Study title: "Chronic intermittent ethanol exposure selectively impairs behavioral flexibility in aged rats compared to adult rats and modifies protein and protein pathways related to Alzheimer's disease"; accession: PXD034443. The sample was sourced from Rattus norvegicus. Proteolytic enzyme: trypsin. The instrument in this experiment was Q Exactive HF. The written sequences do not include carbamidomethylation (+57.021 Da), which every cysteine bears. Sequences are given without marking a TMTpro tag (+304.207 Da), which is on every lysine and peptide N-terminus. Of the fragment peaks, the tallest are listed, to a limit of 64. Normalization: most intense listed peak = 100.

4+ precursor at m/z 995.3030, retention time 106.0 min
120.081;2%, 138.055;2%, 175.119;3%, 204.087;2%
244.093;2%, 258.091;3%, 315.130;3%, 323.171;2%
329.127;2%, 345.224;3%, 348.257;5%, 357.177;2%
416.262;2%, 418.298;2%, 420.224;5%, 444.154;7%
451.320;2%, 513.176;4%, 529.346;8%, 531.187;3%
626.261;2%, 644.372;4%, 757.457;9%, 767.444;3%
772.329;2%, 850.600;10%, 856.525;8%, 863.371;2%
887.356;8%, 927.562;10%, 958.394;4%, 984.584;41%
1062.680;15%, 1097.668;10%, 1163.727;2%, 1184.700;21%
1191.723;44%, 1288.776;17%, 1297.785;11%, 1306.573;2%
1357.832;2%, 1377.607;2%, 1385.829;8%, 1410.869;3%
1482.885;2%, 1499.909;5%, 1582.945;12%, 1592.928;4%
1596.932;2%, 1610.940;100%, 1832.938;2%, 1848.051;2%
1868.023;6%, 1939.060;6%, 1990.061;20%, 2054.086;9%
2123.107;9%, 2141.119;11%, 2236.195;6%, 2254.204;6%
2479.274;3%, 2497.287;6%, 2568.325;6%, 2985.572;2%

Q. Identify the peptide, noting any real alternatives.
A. LKPDEPPPQPCADSLQDALLSLGAVIDIAGLR, probability 0.99

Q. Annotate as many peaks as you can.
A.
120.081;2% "none", 138.055;2% "none", 175.119;3% "y1", 204.087;2% "none"
244.093;2% "int. QD", 258.091;3% "int. PC", 315.130;3% "int. QDA", 323.171;2% "int. PPQ"
329.127;2% "int. PCA", 345.224;3% "y3", 348.257;5% "none", 357.177;2% "int. LQD"
416.262;2% "y4", 418.298;2% "b1", 420.224;5% "int. PPPQ", 444.154;7% "int. PCAD"
451.320;2% "none", 513.176;4% "none", 529.346;8% "y5", 531.187;3% "int. PCADS"
626.261;2% "none", 644.372;4% "y6", 757.457;9% "y7", 767.444;3% "none"
772.329;2% "none", 850.600;10% "b2", 856.525;8% "y8", 863.371;2% "none"
887.356;8% "none", 927.562;10% "y9", 958.394;4% "none", 984.584;41% "y10"
1062.680;15% "b4", 1097.668;10% "y11", 1163.727;2% "a5", 1184.700;21% "y12"
1191.723;44% "b5", 1288.776;17% "b6", 1297.785;11% "y13", 1306.573;2% "none"
1357.832;2% "a7", 1377.607;2% "none", 1385.829;8% "b7", 1410.869;3% "y14"
1482.885;2% "b8", 1499.909;5% "none", 1582.945;12% "a9", 1592.928;4% "b9-H2O"
1596.932;2% "y16", 1610.940;100% "b9", 1832.938;2% "none", 1848.051;2% "none"
1868.023;6% "b11", 1939.060;6% "b12", 1990.061;20% "none", 2054.086;9% "b13"
2123.107;9% "b14-H2O", 2141.119;11% "b14", 2236.195;6% "b15-H2O", 2254.204;6% "b15"
2479.274;3% "b17-H2O", 2497.287;6% "b17", 2568.325;6% "b18", 2985.572;2% "none"

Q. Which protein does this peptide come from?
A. cGMP-dependent 3',5'-cyclic phosphodiesterase (Pde2a, Q01062), residues 24 to 55.

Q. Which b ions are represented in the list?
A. b1, b2, b4, b5, b6, b7, b8, b9, b11, b12, b13, b14, b15, b17 and b18.

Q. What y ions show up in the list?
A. y1, y3, y4, y5, y6, y7, y8, y9, y10, y11, y12, y13, y14 and y16.